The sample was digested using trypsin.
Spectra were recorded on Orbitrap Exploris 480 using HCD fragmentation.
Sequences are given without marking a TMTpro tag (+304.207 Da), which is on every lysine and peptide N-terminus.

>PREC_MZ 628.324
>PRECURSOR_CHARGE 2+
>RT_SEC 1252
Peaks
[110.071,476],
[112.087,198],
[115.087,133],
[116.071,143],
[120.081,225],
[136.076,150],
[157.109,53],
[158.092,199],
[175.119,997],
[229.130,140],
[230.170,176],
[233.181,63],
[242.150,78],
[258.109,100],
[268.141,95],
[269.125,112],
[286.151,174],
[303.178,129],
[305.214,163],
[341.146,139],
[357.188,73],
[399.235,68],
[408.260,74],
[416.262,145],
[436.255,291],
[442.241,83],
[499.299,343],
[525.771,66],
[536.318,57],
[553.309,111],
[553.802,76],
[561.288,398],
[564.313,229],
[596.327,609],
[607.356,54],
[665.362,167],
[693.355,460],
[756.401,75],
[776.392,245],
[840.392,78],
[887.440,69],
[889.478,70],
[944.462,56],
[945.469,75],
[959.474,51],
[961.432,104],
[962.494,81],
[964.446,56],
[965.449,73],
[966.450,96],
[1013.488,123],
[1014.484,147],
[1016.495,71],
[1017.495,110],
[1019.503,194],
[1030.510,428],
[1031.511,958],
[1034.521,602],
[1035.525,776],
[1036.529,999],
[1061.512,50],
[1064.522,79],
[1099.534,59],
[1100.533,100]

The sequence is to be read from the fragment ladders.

Given a precursor m/z of 628.324 and a charge of 2+, the neutral mass equals 1254.633 Da.

The y series goes from the C-terminus, and its starting value is water plus a proton (19.018):
y1 175.119: +156.101 = R
y2 303.178: +128.059 = Q
y3 416.262: +113.084 = L/I
Mass difference, last y ion to MH+: 839.38 = residues left unassigned

b ladder, read from the N-terminal end, beginning with a proton (1.007):
b1 436.255: +435.248 = M with the terminal +304.21
b2 564.313: +128.058 = Q
b3 693.355: +129.042 = E
b4 840.392: +147.037 = M(+15.99)
Last b -> MH+ - H2O (whole peptide): 397.24 = residues left unassigned

Assigned peptide MQEM[+15.9949]LQR, theoretical mass 1254.639 Da. The mass differences alone cannot distinguish L from I.

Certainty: 99%
Fragment assignments: y1 175.119, parent-CH4SO²⁺ 596.327, b3 693.355, y4-CH4SO 499.299, b1 436.255, b4-CH4SO 776.392, b2 564.313, y1-NH3 158.092, imm R-NH3 112.087, y2-NH3 286.151, a3 665.362, intact tag 305.214, y3 416.262, y2 303.178, b4 840.392, y6-CH4SO 756.401, a1 408.260, b5-CH4SO 889.478, y3-NH3 399.235, a2 536.318, y1-H2O 157.109